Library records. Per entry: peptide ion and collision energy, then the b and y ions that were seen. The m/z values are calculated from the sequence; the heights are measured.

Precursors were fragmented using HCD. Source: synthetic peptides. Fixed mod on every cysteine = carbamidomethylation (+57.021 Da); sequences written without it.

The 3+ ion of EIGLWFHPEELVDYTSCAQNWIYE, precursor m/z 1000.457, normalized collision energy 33
<peaks>
311.124: 100 "y2"
148.060: 23 "y1"
883.446: 16 "b7"
1450.737: 14 "b12"
1351.668: 12 "b11"
300.155: 11 "b3"
243.134: 11 "b2"
1109.542: 9 "b9"
1565.763: 8 "b13"
1238.584: 8 "b10"
980.499: 6 "b8"
783.385: 5 "b13++"
</peaks>

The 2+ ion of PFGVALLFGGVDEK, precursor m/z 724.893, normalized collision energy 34
<peaks>
302.150: 100 "b3"
751.362: 82 "y7"
245.128: 71 "b2"
604.294: 67 "y6"
1048.567: 66 "y10"
864.446: 62 "y8"
1204.657: 50 "y12"
977.530: 41 "y9"
401.218: 36 "b4"
147.113: 31 "y1"
276.155: 31 "y2"
472.255: 28 "b5"
391.182: 27 "y3"
1351.726: 26 "y13"
585.340: 23 "b6"
547.272: 20 "y5"
490.251: 8 "y4"
1147.636: 7 "y11"
</peaks>

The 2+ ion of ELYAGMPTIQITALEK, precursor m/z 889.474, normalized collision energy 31
<peaks>
1113.651: 100 "y10"
243.134: 70 "b2"
561.324: 31 "y5"
147.113: 30 "y1"
674.408: 19 "y6"
477.234: 15 "b4"
406.197: 15 "b3"
802.467: 15 "y7"
557.329: 13 "y10++"
1301.713: 11 "y12"
534.256: 11 "b5"
389.239: 10 "y3"
915.551: 7 "y8"
1372.750: 5 "y13"
1016.599: 3 "y9"
1244.692: 3 "y11"
665.296: 3 "b6"
1535.814: 2 "y14"
1104.539: 2 "b10"
1648.898: 1 "y15"
1631.835: 1 "b15"
</peaks>

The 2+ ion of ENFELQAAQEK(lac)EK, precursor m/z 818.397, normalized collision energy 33
<peaks>
875.447: 100 "y7"
804.410: 75 "y6"
244.093: 70 "b2"
1116.589: 64 "y9"
1003.505: 56 "y8"
476.271: 36 "y3"
391.161: 34 "b3"
733.373: 30 "y5"
520.204: 26 "b4"
1245.632: 26 "y10"
605.314: 25 "y4"
276.155: 23 "y2"
147.113: 19 "y1"
1392.701: 8 "y11"
</peaks>

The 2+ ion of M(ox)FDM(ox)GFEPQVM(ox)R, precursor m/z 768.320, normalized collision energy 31
<peaks>
646.334: 100 "y5"
175.119: 57 "y1"
410.138: 48 "b3"
295.111: 44 "b2"
775.377: 29 "y6"
979.467: 26 "y8"
922.445: 24 "y7"
1126.502: 22 "y9"
322.154: 21 "y2"
1241.529: 12 "y10"
421.223: 10 "y3"
694.802: 7 "y11++"
890.306: 5 "b7"
557.173: 4 "b4"
761.263: 2 "b6"
549.281: 1 "y4"
</peaks>

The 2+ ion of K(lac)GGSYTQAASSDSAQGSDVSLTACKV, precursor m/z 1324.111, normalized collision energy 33
<peaks>
246.181: 100 "y2"
402.198: 74 "b4"
315.166: 72 "b3"
865.405: 55 "b8"
794.368: 53 "b7"
258.145: 46 "b2"
1136.562: 43 "y11"
565.262: 43 "b5"
936.442: 39 "b9"
666.309: 29 "b6"
1225.533: 24 "b12"
711.848: 19 "y14++"
1023.474: 16 "b10"
1312.565: 15 "b13"
</peaks>